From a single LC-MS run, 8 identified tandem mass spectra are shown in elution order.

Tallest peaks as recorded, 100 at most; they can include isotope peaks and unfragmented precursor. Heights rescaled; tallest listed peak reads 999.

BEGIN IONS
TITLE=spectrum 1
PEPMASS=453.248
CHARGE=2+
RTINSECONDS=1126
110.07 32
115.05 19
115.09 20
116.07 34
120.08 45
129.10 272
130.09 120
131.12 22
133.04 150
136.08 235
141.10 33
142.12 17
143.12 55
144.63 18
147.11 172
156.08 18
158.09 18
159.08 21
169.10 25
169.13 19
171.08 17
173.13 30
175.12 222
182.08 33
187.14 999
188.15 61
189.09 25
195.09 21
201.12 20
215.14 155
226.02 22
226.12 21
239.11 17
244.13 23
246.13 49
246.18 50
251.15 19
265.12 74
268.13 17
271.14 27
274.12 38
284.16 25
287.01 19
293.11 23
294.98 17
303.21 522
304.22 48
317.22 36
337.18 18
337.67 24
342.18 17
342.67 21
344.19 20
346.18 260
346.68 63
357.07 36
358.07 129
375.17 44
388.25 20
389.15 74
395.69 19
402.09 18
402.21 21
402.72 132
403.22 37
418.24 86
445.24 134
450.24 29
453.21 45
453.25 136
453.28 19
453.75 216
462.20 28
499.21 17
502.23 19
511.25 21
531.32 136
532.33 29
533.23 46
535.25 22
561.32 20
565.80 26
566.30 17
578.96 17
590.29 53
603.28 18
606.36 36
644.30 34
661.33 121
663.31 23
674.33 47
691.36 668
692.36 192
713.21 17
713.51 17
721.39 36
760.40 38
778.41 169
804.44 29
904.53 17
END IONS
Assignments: 133.04: immonium C(cam); 158.09: y1-NH3; 175.12: y1; 187.14: a2; 188.15: a2 iso1; 215.14: b2; 244.13: int DK; 246.13: int LC[+57.0215]-CO; 274.12: int LC[+57.0215]; 303.21: y2; 304.22: y2 iso1; 337.18: y5-H2O 2+; 337.67: y5-NH3 2+; 346.18: y5 2+; 346.68: y5 2+ iso1; 375.17: b3; 389.15: int C[+57.0215]ID; 402.72: y6 2+; 403.22: y6 2+ iso1; 418.24: y3; 453.25: p 2+; 502.23: int LC[+57.0215]ID; 531.32: y4; 532.33: y4 iso1; 603.28: b5; 674.33: y5-NH3; 691.36: y5; 692.36: y5 iso1; 804.44: y6
Putative peptide: TLC[+57.0215]IDKR - 99%

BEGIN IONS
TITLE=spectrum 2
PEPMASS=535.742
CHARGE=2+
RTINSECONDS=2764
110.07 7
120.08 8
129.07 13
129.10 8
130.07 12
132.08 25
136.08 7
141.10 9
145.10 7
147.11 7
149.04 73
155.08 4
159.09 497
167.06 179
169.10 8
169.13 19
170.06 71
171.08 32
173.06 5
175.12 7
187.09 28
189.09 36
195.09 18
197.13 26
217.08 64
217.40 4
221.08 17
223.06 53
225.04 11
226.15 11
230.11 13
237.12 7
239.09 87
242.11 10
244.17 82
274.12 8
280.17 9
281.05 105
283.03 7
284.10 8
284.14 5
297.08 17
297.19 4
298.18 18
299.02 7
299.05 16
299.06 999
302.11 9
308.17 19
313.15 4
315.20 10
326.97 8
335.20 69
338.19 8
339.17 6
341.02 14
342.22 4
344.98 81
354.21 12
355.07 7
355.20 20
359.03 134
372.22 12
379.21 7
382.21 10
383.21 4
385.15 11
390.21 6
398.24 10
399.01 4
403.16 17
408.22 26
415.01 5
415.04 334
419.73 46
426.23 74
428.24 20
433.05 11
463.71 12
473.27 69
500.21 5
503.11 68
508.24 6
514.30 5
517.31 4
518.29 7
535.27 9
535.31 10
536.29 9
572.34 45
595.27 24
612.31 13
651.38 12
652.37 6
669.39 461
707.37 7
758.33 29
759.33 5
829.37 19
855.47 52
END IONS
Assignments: 136.08: immonium Y; 175.12: y1; 242.11: b3; 313.15: b4; 463.71: y8 2+; 508.24: y4; 595.27: y5; 758.33: y6; 759.33: y6 iso1; 829.37: y7
Putative peptide: SGPAYSAMMR - 90%
Further peaks fit a co-eluting peptide: TDWPVTQPK (2+, m/z 536.28): 147.11: y1; 217.08: b2; 244.17: y2; 372.22: y3; 403.16: b3; 473.27: y4; 500.21: b4; 572.34: y5; 669.39: y6; 855.47: y7

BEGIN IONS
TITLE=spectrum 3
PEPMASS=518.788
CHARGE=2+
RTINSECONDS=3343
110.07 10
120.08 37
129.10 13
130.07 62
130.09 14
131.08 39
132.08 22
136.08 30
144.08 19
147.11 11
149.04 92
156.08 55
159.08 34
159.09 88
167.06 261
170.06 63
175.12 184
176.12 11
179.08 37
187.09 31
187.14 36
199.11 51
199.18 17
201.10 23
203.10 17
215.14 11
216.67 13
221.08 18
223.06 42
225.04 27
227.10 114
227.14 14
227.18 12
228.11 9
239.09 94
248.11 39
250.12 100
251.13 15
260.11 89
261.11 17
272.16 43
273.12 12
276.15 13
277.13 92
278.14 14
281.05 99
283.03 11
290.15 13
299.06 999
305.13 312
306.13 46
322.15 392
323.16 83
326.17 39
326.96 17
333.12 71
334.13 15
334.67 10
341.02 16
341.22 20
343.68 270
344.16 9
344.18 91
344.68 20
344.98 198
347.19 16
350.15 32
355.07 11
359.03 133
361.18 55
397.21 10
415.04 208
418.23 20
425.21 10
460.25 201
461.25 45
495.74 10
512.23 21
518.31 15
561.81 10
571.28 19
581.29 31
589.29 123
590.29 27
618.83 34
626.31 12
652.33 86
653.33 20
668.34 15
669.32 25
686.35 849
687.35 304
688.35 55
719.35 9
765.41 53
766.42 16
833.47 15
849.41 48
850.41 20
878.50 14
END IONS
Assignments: 129.10: y1-H2O; 130.09: y1-NH3; 131.08: a2; 136.08: immonium Y; 147.11: y1; 159.08: b2; 272.16: b3; 276.15: y2; 347.19: y3; 418.23: y4; 581.29: y5; 652.33: y6; 653.33: y6 iso1; 765.41: y7; 766.42: y7 iso1; 878.50: y8
Putative peptide: SALLAYAAEK - 90%
Further peaks fit a co-eluting peptide: WYPEVADR (2+, m/z 518.25): 175.12: y1; 290.15: y2; 350.15: b2; 361.18: y3; 460.25: y4; 589.29: y5; 686.35: y6; 849.41: y7

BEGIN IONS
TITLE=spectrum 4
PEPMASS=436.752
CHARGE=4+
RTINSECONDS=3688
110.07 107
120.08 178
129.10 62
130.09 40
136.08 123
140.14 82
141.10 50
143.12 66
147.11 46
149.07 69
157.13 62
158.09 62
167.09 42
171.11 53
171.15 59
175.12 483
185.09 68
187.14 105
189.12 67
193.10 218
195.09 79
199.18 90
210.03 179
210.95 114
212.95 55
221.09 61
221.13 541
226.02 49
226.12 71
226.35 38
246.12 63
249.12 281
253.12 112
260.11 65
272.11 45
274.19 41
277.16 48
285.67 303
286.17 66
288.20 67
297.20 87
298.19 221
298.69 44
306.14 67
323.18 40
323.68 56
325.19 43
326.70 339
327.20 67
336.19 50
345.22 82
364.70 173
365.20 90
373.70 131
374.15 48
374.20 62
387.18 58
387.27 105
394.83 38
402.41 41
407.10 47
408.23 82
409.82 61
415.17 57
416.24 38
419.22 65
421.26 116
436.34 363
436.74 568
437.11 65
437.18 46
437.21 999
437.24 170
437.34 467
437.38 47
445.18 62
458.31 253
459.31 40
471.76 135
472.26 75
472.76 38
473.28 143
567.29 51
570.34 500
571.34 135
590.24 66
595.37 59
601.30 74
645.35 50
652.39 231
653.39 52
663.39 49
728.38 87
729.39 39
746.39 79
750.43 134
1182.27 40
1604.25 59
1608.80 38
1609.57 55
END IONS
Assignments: 110.07: immonium H; 158.09: y1-NH3; 175.12: y1; 277.16: y5-NH3 2+; 285.67: y5 2+; 286.17: y5 2+ iso1; 323.18: b6 2+; 325.19: int PQV; 345.22: y3; 364.70: b7-H2O 2+; 365.20: b7-H2O 2+ iso1; 373.70: b7 2+; 471.76: b9-H2O 2+; 472.26: b9-H2O 2+ iso1; 472.76: b9-H2O 2+ iso2; 473.28: y4; 570.34: y5; 571.34: y5 iso1; 645.35: b6; 728.38: b7-H2O; 729.39: b7-H2O iso1; 746.39: b7
Putative peptide: HVHSLATITTIPQVAR - 90%

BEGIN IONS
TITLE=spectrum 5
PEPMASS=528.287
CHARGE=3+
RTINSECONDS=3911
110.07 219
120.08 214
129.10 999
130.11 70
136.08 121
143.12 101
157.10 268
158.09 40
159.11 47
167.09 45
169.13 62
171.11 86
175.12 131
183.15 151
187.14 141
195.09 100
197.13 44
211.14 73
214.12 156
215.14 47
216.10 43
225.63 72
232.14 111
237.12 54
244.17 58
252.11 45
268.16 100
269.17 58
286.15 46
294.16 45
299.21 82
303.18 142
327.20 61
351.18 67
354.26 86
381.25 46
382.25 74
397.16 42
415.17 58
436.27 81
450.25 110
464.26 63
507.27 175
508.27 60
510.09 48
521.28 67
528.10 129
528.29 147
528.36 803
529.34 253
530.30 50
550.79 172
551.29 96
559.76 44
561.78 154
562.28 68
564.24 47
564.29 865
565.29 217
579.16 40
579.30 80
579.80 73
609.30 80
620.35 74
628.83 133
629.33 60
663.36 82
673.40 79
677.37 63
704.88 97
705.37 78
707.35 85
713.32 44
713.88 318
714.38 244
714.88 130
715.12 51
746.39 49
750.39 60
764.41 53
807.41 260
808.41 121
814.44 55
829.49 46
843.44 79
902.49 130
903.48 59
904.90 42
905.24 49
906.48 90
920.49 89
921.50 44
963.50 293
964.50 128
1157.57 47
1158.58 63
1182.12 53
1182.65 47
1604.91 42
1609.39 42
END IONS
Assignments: 110.07: immonium H; 120.08: immonium F; 129.10: a2; 130.11: a2 iso1; 143.12: int GL-CO; 157.10: b2; 158.09: y1-NH3; 167.09: int GH-CO; 171.11: int GL; 175.12: y1; 195.09: int GH; 214.12: b3; 225.63: y4 2+; 232.14: y2; 252.11: int GHG; 286.15: y3-NH3; 294.16: int VGH; 299.21: a4; 303.18: y3; 327.20: b4; 351.18: int VGHG; 450.25: y4; 507.27: y5; 508.27: y5 iso1; 528.29: p 3+; 550.79: y12 2+; 551.29: y12 2+ iso1; 564.29: y6; 565.29: y6 iso1; 579.30: y13 2+; 579.80: y13 2+ iso1; 620.35: b7; 628.83: y14 2+; 629.33: y14 2+ iso1; 663.36: y7; 677.37: b8; 704.88: b17 2+; 705.37: b17 2+ iso1; 713.88: y16 2+; 714.38: y16 2+ iso1; 714.88: y16 2+ iso2; 750.39: y8; 807.41: y9; 808.41: y9 iso1; 902.49: b11-H2O; 906.48: y10; 920.49: b11; 921.50: b11 iso1; 963.50: y11; 964.50: y11 iso1; 1157.57: y13; 1158.58: y13 iso1
Putative peptide: GVGLVGHGVGSVGGFAGR - 99%

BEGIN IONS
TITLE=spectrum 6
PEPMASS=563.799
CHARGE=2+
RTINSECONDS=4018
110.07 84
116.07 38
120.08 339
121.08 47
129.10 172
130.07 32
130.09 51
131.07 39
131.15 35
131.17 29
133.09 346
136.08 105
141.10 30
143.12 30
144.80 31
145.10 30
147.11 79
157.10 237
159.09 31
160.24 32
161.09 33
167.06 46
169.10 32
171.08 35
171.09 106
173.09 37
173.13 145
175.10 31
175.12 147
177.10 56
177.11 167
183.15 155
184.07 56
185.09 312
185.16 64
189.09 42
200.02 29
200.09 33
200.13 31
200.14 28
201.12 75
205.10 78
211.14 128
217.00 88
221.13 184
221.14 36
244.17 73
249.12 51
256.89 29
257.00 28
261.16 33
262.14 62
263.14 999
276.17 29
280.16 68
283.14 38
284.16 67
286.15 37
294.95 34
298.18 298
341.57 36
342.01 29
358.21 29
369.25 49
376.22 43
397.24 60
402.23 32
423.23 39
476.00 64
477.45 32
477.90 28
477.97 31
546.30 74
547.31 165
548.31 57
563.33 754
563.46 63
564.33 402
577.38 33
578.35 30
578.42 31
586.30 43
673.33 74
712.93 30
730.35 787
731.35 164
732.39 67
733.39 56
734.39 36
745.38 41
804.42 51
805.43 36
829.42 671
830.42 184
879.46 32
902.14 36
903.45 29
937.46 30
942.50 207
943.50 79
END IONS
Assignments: 120.08: immonium F; 121.08: immonium F iso1; 136.08: immonium Y; 157.10: a2; 175.12: y1; 185.09: b2; 276.17: y2; 280.16: b3-H2O; 298.18: b3; 369.25: a4; 397.24: b4; 423.23: y3; 586.30: y4; 673.33: y5; 730.35: y6; 731.35: y6 iso1; 829.42: y7; 830.42: y7 iso1; 942.50: y8; 943.50: y8 iso1
Putative peptide: SPIVGSYFTR - 99%

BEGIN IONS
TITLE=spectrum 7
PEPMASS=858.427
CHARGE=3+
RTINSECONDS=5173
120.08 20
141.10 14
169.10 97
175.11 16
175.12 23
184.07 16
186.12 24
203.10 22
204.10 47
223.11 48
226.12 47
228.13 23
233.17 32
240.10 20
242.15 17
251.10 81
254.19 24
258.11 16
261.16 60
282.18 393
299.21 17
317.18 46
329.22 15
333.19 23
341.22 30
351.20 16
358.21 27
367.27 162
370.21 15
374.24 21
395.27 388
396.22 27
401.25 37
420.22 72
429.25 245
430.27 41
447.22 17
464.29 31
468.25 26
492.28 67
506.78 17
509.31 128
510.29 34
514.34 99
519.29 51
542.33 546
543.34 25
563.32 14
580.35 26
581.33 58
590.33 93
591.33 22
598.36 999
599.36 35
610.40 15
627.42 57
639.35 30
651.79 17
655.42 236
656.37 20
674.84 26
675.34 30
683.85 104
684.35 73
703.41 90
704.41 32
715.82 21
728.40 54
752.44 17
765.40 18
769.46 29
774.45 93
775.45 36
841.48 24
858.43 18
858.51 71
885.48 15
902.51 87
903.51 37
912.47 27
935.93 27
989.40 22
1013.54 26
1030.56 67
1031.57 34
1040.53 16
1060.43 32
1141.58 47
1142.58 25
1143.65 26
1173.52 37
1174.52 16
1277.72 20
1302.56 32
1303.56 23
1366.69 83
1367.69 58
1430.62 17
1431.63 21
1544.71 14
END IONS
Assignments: 175.11: a2; 175.12: y1; 203.10: b2; 333.19: y3; 420.22: y4; 506.78: y10-H2O 2+; 519.29: y5; 563.32: y11-H2O 2+; 590.33: y6; 591.33: y6 iso1; 651.79: b12 2+; 703.41: y7; 704.41: y7 iso1; 715.82: b13 2+; 774.45: y8; 775.45: y8 iso1; 885.48: y9-NH3; 902.51: y9; 903.51: y9 iso1; 935.93: b17 2+; 989.40: b9; 1013.54: y10-NH3; 1030.56: y10; 1031.57: y10 iso1; 1060.43: b10; 1143.65: y11; 1173.52: b11; 1174.52: b11 iso1; 1302.56: b12; 1430.62: b13; 1431.63: b13 iso1
Putative peptide: TTSTDSHMQALEQLQQALAVSGTR - 99%
Further peaks fit a co-eluting peptide: SYVPQTQFWQLYR (2+, m/z 858.43): 251.10: b2; 447.22: b4; 765.40: y5; 912.47: y6; 1040.53: y7; 1141.58: y8; 1366.69: y10

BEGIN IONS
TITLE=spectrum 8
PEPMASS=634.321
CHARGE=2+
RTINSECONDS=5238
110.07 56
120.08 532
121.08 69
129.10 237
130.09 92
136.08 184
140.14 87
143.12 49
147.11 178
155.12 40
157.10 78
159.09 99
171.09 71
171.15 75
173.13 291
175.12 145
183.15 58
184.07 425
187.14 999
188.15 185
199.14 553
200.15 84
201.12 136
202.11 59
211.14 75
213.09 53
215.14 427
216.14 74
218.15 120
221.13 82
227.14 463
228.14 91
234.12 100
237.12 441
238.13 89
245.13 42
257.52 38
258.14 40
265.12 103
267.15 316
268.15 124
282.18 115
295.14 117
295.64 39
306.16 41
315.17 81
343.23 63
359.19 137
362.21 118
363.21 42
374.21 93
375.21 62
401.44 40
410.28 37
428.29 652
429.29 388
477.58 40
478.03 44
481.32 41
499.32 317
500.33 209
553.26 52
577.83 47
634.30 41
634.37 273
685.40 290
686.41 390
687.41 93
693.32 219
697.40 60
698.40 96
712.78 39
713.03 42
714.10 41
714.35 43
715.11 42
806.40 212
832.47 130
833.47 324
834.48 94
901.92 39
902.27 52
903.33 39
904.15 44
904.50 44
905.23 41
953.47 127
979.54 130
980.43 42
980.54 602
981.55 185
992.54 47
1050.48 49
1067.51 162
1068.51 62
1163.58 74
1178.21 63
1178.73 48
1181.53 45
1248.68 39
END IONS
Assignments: 120.08: immonium F; 121.08: immonium F iso1; 173.13: a2; 175.12: y1; 201.12: b2; 306.16: y2; 315.17: b3; 693.32: y5; 806.40: y6; 953.47: y7; 1050.48: y8-NH3; 1067.51: y8; 1068.51: y8 iso1
Putative peptide: SLNFINC[+57.0215]LMR - 99%

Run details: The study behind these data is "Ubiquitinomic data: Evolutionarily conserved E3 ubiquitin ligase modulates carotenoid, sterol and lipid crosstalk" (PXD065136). Sample species: Phaffia rhodozyma. The study asks how the E3 ubiquitin ligase PTR1 regulates carotenoid, sterol and lipid metabolism in the astaxanthin-producing yeast Xanthophyllomyces dendrorhous. Ubiquitinated peptides from wild-type strain CBS 6938 cells were compared with those from a PTR1-disrupted mutant. Sample conditions: strain: CBS 6938; genotype: wild type; material: cells; time: 12 h culture; extract: K-ε-GG ubiquitin remnant peptide enrichment. The protease here was trypsin. Instrument: Q Exactive HF-X; fragmentation: HCD.